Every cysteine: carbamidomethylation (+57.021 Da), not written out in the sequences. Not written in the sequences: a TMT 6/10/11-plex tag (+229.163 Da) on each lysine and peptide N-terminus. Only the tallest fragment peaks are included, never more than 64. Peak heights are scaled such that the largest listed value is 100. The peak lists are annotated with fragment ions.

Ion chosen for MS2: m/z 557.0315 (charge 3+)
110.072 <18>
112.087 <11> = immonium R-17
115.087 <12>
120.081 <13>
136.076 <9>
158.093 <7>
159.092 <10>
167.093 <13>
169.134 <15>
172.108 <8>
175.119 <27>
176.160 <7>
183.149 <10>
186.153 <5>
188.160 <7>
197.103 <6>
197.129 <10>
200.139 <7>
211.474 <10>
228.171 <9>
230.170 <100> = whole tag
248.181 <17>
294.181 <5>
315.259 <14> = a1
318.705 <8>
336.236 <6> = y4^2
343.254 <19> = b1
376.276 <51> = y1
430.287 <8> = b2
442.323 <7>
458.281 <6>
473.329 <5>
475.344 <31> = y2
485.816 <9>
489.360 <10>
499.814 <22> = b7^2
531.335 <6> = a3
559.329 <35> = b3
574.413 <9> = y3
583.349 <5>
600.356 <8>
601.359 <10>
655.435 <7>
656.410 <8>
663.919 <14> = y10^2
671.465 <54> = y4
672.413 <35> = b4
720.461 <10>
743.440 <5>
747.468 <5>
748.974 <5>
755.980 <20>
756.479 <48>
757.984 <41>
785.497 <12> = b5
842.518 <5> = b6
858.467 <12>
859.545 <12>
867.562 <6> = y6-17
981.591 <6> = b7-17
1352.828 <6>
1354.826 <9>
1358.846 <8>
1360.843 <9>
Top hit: LSELLGRPVVK, probability 0.99
Modifications: only the fixed ones
Elemental formula: C71[13C]8H139N17[15N]2O19
Matched intensity: 47%
Bond coverage: 10 of 10
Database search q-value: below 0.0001
Neutral mass: 1668.073 Da

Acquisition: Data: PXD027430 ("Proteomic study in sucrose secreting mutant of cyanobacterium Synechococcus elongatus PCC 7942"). Organism of origin: Synechococcus elongatus PCC 7942 = FACHB-805. Sample conditions: strain: PCC 7942. The protein sample was treated with trypsin for digestion. Note that the instrument was Q Exactive HF.